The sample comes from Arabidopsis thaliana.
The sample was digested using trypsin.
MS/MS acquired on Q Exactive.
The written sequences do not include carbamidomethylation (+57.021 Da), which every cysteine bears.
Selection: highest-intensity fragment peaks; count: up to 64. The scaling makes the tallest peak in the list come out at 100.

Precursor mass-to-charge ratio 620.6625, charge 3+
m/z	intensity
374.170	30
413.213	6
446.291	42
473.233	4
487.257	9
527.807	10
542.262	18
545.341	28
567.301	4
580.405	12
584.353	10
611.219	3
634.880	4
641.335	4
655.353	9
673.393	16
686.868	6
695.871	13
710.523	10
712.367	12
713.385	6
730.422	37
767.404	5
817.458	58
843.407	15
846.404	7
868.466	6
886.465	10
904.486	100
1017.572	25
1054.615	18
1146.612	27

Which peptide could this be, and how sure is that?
{"VAMPAPFEISSGQVTIGR": 0.99}

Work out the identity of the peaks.
374.170 = int. PFE, 487.257 = int. PFEI, 542.262 = int. PAPFE, 545.341 = y5, 567.301 = b6, 673.393 = y6, 686.868 = y13-H2O++, 695.871 = y13++, 730.422 = y7, 817.458 = y8, 843.407 = b8, 904.486 = y9, 1017.572 = y10, 1146.612 = y11

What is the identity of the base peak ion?
The peak at m/z 904.486 is the ion y9, which here means the last 9 residues (SSGQVTIGR), charge 1+.

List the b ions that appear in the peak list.
b6 and b8.

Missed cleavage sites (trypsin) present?
Missed sites: 0.